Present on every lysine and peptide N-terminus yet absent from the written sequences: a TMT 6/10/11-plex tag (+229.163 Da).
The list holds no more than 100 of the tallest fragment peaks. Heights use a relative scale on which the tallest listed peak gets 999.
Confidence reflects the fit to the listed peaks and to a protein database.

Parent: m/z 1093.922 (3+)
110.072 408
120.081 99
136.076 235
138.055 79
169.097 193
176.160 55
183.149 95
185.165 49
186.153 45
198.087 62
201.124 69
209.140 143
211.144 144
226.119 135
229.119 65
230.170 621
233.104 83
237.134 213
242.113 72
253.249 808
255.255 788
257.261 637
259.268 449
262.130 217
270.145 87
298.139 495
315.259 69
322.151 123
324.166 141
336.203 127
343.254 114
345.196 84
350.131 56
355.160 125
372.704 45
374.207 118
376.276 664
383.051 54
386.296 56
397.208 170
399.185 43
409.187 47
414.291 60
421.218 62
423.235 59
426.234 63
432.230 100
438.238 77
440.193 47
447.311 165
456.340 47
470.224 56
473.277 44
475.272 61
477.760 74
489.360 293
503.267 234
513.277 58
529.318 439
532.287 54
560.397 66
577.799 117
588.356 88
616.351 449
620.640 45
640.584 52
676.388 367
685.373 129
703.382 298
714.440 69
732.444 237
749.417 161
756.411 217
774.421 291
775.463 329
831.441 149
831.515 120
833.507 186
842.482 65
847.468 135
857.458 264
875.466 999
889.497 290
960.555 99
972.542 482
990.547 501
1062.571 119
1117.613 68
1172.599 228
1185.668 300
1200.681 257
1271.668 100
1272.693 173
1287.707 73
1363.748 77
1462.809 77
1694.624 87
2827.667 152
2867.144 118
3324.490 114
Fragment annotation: 376.276 [y1]; 447.311 [y2]; 560.397 [y3]; 343.254 [b1]; 414.291 [b2]; 529.318 [b3]; 676.388 [b4]; 889.497 [b6]; 990.547 [b7]; 1200.681 [b9]; 1363.748 [b10]; 1462.809 [b11]; 1287.707 [y10-CH4SO]; 972.542 [b7-H2O]; 315.259 [a1]; 386.296 [a2]; 336.203 [VVH internal]; 374.207 [PLY internal]; 426.234 [NTPL internal]; 473.277 [PLYV internal]; 110.072 [imm. H]; 120.081 [imm. F]; 136.076 [imm. Y]; 230.170 [whole tag]
Best candidate: LADFVNTPLYVVHVMSIDAM(ox)EEIAK 50%; else LADFVNTPLYVVHVM(ox)SIDAMEEIAK 50%
Precursor neutral mass: 3278.744 Da

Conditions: The specimen is from Lathyrus oleraceus subsp. oleraceus. The sample: material: seed protein isolate. Proteins were digested with trypsin. Analysis was carried out on Q Exactive.